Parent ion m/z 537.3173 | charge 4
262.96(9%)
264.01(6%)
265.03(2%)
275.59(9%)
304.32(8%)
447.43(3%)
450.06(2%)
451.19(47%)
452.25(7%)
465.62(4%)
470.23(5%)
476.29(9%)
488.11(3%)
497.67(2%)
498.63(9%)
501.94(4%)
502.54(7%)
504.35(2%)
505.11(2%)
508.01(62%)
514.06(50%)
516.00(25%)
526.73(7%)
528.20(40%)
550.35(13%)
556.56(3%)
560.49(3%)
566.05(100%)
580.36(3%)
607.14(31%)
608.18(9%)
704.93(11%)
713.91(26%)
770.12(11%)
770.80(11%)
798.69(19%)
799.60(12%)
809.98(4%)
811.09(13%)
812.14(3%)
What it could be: {"[TMTpro]-K[TMTpro]QETEDSIGVK[TMTpro]": 0.98}
Elemental formula: C75[13C]21H163N17[15N]6O30; Precursor error: -2.9 ppm; Share of listed intensity explained: 30%; Bond coverage: 4 of 10; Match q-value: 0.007; Measured neutral mass: 2145.240 Da; Order not fixed by the main ion series: K1-S7
Ions assigned: 275.59 [y2++] | 304.32 [y3++] | 451.19 [y1] | 452.25 [y1 iso1] | 550.35 [y2] | 607.14 [y3] | 608.18 [y3 iso1] | 713.91 [b7++] | 770.80 [b8++] | 798.69 [b9++]

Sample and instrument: The biological source of the sample is Bacillus phage SPO1. Recorded for this sample: material: phage-infected cell lysate; extract: soluble protein after heat treatment (PISA); multiplexed conditions: buffer control, 3′3′-cGAMP 200 µM, 3′3′-cGG 200 µM; heat gradient 48–58 °C. Proteolysis: trypsin. Setup: Orbitrap Eclipse, CID. Low-resolution MS/MS; allow 0.5 m/z on fragment masses.